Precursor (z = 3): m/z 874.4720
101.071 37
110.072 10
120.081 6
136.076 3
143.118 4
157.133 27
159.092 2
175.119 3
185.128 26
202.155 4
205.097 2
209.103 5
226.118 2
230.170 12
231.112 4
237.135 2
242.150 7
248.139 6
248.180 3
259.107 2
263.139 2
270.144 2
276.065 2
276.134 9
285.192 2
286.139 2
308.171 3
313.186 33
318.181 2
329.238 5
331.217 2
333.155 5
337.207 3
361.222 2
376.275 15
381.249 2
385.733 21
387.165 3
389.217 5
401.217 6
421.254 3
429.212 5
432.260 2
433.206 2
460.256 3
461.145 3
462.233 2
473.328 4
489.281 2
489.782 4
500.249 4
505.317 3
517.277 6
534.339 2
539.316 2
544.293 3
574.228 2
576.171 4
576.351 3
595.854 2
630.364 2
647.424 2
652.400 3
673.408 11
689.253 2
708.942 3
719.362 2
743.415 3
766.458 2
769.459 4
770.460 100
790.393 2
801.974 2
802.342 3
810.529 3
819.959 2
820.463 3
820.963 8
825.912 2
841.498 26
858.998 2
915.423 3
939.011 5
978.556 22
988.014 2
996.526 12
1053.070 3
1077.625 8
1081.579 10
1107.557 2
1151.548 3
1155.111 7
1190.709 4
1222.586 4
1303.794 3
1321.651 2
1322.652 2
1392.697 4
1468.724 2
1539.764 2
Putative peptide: ALQFGIDC[+57.0215]NADILLVHAPPAEK[+229.1629] (very high)
Modified residues: carbamidomethylation on C8 and a TMT 6/10/11-plex tag on K22; Calculated mass: 2620.3886 Da; Share of listed intensity explained: 80%; Bonds covered: 20 of 21; Protein match: Tungsten ABC transporter substrate-binding protein (DQK91_04890, A0A6P1ZKL6); Position in protein: 67-88; Protein's organism: Oceanidesulfovibrio marinus; Stretches of unproven order: A1-L2
Peaks accounted for:
ion	m/z
imm. Q	101.071
imm. H	110.072
imm. F	120.081
a2	157.133
b2	185.128
internal-FG	205.097
internal-HA	209.103
intact tag	230.170
internal-VH	237.135
internal-LQ	242.150
internal-QF-CO	248.139
internal-DC[+57.0215]	276.065
internal-QF	276.134
a3	285.192
internal-GID	286.139
internal-VHA	308.171
b3	313.186
internal-FGI	318.181
internal-QFG	333.155
y4++	337.207
y1	376.275
y5++	385.733
internal-LQF	389.217
y6++	421.254
a4	432.260
internal-FGID	433.206
b4	460.256
internal-DC[+57.0215]NA	461.145
a5	489.281
y7++	489.782
b5-NH3	500.249
y2	505.317
b5	517.277
y8++	539.316
y3	576.351
y9++	595.854
b6	630.364
y10++	652.400
y4	673.408
y11++	708.942
y12++	766.458
y5	770.460
y13++	801.974
y6	841.498
y14++	858.998
y15++	939.011
y7	978.556
y16-NH3++	988.014
y16++	996.526
y17++	1053.070
y8	1077.625
y18++	1081.579
y19++	1155.111
y9	1190.709
y10	1303.794

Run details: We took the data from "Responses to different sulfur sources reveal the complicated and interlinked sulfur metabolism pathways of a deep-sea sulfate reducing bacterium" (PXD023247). Taxonomy: Oceanidesulfovibrio marinus. The sample: run type: fraction series; strain: CS1; material: cells. Protease for the digest: trypsin. Mass spectrometer: Q Exactive Plus. Fragmentation method: HCD.